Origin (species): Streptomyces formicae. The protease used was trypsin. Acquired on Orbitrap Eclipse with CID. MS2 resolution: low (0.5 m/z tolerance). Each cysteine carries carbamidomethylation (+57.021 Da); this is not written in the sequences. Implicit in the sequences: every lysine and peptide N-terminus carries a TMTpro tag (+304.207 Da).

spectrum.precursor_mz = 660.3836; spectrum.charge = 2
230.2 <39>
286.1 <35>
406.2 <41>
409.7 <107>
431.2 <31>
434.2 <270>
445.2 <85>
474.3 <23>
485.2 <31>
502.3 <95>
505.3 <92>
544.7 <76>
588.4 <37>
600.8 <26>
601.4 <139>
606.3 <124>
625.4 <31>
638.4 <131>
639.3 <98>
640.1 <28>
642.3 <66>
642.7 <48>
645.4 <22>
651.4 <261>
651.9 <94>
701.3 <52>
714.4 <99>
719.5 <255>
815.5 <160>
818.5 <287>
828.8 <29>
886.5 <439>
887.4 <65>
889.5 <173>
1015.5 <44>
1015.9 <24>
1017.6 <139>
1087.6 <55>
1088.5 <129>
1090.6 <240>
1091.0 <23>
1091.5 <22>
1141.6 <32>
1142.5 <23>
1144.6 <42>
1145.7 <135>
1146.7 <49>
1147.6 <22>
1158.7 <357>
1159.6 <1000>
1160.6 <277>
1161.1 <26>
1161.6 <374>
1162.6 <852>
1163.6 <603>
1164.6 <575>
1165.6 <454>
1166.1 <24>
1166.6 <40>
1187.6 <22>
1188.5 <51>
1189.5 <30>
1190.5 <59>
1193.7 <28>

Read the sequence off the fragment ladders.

With a charge of 2+, the precursor at m/z 660.3836 amounts to 1318.753 Da as a neutral molecule.

We read the y series from the C-terminus, starting from water plus a proton (19.018):
y 431.2: +412.2 = residues not identified by this step
y 502.3: +71.1 = A
y 601.4: +99.1 = V
y 714.4: +113.0 = L/I
y 815.5: +101.1 = T
y 886.5: +71.0 = A
The last y ion falls 433.3 short of MH+, which corresponds to E with the terminal +304.21

b series, read from the N-terminus, beginning at a proton (1.007):
b1 434.2: +433.2 = E with the terminal +304.21
b2 505.3: +71.1 = A
b3 606.3: +101.0 = T
b4 719.5: +113.2 = L/I
b5 818.5: +99.0 = V
b6 889.5: +71.0 = A
b7 1017.6: +128.1 = Q
b8 1088.5: +70.9 = A
b9 1145.7: +57.2 = G
Remaining mass between the last b ion and MH+ - H2O: 156.0 = R

Peptide: EATIVAQAGR | calculated mass: 1318.753 Da. Telling L from I takes more than these masses.

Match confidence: 99%
Annotation: 431.2 -> y4+ | 502.3 -> y5+ | 601.4 -> y6+ | 714.4 -> y7+ | 815.5 -> y8+ | 886.5 -> y9+ | 434.2 -> b1+ | 505.3 -> b2+ | 606.3 -> b3+ | 719.5 -> b4+ | 818.5 -> b5+ | 889.5 -> b6+ | 1017.6 -> b7+ | 1088.5 -> b8+ | 1145.7 -> b9+ | 286.1 -> y3-NH3+ | 485.2 -> y5-NH3+ | 588.4 -> b3-H2O+ | 701.3 -> b4-H2O+ | 406.2 -> a1+ | 651.4 -> p-H2O++ | 887.4 -> y9+ isotope | 1146.7 -> b9+ isotope